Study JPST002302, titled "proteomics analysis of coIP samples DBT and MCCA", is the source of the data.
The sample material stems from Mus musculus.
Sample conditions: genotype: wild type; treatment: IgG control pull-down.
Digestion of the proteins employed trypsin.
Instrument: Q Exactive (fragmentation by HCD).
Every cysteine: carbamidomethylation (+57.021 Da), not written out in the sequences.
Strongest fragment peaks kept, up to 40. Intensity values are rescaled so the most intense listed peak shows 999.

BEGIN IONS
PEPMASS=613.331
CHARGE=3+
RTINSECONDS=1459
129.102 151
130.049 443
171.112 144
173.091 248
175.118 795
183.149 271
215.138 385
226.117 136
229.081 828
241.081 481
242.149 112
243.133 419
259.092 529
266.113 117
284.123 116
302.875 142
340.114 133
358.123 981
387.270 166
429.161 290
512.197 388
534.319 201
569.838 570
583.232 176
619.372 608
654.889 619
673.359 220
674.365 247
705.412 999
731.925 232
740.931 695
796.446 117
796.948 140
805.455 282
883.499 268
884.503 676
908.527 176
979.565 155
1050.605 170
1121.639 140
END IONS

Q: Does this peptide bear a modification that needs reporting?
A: Yes. What should be reported: acetylation on the N-terminus.

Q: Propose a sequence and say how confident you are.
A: (+42.01)-GEEATAVAAAGVRPELVR
Match confidence: confident, 99%

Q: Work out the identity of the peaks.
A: 171.11 [int(AV)]; 173.09 [int(AT)]; 175.12 [y1]; 215.14 [int(EL-CO)]; 229.08 [b2]; 241.08 [int(EE-H2O)]; 242.15 [int(AVA)]; 243.13 [int(EL)]; 259.09 [int(EE)]; 340.11 [b3-H2O]; 358.12 [b3]; 387.27 [y3]; 429.16 [b4]; 512.20 [b5-H2O]; 534.32 [y10^2]; 569.84 [y11^2]; 583.23 [b6-H2O]; 619.37 [y12^2]; 654.89 [y13^2]; 705.41 [y14^2]; 731.93 [y15-H2O^2]; 740.93 [y15^2]; 796.45 [y16-H2O^2]; 796.95 [y16-H2O^2 isotope]; 805.46 [y16^2]; 908.53 [y8-NH3]; 979.57 [y9-NH3]; 1050.61 [y10-NH3]; 1121.64 [y11-NH3]

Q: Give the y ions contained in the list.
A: y1, y3, y10, y11, y12, y13, y14, y15 and y16.

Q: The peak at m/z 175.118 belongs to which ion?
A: m/z 175.118 is y1: the last residue (R), charge 1+.

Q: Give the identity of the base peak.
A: Ion: y14^2. m/z: 705.412. Corresponds to the last 14 residues (TAVAAAGVRPELVR), charge 2+.

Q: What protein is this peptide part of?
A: E3 ubiquitin-protein ligase NHLRC1 (Nhlrc1, Q8BR37), residues 2 to 19.